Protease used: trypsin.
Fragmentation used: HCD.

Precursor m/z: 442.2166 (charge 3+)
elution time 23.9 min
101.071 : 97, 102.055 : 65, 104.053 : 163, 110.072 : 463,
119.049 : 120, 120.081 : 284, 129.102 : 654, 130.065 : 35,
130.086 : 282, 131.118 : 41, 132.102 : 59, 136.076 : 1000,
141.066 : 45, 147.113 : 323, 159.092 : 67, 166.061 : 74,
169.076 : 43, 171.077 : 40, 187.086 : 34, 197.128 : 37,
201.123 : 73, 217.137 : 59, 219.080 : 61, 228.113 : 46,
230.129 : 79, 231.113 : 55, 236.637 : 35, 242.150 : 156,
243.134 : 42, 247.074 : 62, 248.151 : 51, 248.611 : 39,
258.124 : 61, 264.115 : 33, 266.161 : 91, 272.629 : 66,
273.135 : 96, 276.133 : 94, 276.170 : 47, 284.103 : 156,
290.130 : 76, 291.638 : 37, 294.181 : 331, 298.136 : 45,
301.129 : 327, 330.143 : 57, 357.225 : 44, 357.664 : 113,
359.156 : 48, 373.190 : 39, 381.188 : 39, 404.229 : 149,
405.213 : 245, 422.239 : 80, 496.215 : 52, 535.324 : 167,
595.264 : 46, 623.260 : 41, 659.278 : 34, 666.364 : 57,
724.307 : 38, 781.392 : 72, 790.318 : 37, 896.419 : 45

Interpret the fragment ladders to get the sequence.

Precursor (3+) at m/z 442.2166: neutral mass 1323.628 Da.

y ladder (C-terminus first), start = water + proton (19.018):
y1 147.113: +128.095 = K
y2 294.181: +147.068 = F
y3 422.239: +128.058 = Q
y4 535.324: +113.085 = L/I
y5 666.364: +131.040 = M
y6 781.392: +115.028 = D
y7 896.419: +115.027 = maybe D
MH+ exceeds the last y ion by 428.22, corresponding to a stretch of undetermined residues

b ions read from the N-terminal end; the starting point is a proton (1.007):
b2 301.129: +300.122 = a gap (could be H + Y, or N + W, in either order)
b? 659.278: +358.149 = a stretch of undetermined residues
b? 790.318: +131.040 = M

Between the cleavages of b 301.129 and y 896.419, by the precursor mass: 128.09 = K

These steps get as far as <300.122>K<115.027>DMLQFK, leaving the gaps open. Each L may be isoleucine.

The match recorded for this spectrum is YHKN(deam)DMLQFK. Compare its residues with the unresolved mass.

The gap of 300.122 is YH, calculated 300.122.
The gap of 115.027 is N(deam), calculated 115.027.
Whole peptide: calculated 1323.628 Da, measured 1323.628.

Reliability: 0.99
Annotation: 147.113: y1+ +K | 294.181: y2+ +F | 422.239: y3+ +Q | 535.324: y4+ +L | 666.364: y5+ +M | 781.392: y6+ +D | 896.419: y7+ +N(deam) | 301.129: b2+ +YH | 272.629: b4++ +KN(deam) | 659.278: b5+ +D | 330.143: b5++ | 790.318: b6+ +M | 129.102: y1-H2O+ | 130.086: y1-NH3+ | 276.170: y2-H2O+ | 404.229: y3-H2O+ | 405.213: y3-NH3+ | 264.115: b4-NH3++ | 273.135: a2+ | 219.080: int(DM-CO) | 242.150: int(LQ) | 247.074: int(DM) | 266.161: int(HK) | 276.133: int(QF) | 359.156: int(KN(deam)D) | 373.190: int(MLQ) | 381.188: int(HKN(deam)) | 496.215: int(HKN(deam)D) | 101.071: immonium Q | 104.053: immonium M | 110.072: immonium H | 120.081: immonium F | 136.076: immonium Y